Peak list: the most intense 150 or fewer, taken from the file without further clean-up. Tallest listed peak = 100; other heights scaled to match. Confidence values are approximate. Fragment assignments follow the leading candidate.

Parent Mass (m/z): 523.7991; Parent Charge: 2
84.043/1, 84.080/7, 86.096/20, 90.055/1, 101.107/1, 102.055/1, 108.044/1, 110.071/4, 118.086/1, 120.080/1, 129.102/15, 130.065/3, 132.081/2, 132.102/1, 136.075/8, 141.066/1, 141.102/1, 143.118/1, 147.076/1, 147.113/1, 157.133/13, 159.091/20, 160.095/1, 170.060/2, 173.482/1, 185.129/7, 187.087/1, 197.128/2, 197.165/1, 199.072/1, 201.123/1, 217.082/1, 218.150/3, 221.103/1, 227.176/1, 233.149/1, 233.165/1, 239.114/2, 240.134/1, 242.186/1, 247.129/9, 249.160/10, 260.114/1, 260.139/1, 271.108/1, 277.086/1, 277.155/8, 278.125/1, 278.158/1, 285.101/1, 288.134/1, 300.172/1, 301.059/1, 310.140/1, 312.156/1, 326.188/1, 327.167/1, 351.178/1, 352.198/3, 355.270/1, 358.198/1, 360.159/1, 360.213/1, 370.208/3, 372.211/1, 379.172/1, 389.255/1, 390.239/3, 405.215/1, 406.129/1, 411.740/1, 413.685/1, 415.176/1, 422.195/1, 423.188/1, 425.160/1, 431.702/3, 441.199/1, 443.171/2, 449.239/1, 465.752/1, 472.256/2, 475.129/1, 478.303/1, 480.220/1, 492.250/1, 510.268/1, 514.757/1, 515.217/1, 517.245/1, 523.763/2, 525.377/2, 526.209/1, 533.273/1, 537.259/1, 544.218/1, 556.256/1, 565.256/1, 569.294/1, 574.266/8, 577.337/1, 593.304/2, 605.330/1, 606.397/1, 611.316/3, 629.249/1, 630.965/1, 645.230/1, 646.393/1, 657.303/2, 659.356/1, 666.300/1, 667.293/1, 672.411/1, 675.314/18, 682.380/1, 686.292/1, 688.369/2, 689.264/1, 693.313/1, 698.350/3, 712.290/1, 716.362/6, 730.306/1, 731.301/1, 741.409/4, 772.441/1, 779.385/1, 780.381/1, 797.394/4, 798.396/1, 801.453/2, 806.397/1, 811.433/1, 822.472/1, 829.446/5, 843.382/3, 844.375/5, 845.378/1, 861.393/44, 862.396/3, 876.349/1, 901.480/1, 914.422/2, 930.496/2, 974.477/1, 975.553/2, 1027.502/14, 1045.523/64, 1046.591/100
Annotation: 1046.591 -> precursor, 86.096 -> Imm-L/I, 84.080 -> Imm-K-NH3, 716.362 -> b(6), 829.446 -> b(7), 698.350 -> b(6)-H2O, 218.150 -> y(2), 801.453 -> a(7), 197.128 -> a(2), 688.369 -> a(6), 423.188 -> b(4)-H2O, 102.055 -> Imm-E, 120.080 -> Imm-F, 84.043 -> a(1), 569.294 -> b(5), 312.156 -> b(3), 606.397 -> y(5), 201.123 -> y(2)-NH3, 811.433 -> b(7)-H2O, 478.303 -> y(4), 90.055 -> y(1), 441.199 -> b(4), 411.740 -> y(7)^2, 101.107 -> Imm-K, 822.472 -> y(7)
Putative peptide: (-17.03)-QLSEKFIKA
Chance of being right: 90%
Other candidates: nothing close
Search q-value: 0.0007; Source protein: DNA topoisomerase 2-alpha (TOP2A, P11388)
Likely interfering peptide: ALWTGM(+15.99)HTI (2+), giving 132.102 -> y(1), 185.129 -> b(2), 233.149 -> y(2), 370.208 -> y(3), 472.256 -> b(4), 517.245 -> y(4), 574.266 -> y(5), 675.314 -> y(6), 861.393 -> y(7), 914.422 -> b(8), 974.477 -> y(8)

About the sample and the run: Sample origin: Homo sapiens. Measurement was carried out with no protease digestion. Data acquired on Orbitrap Fusion.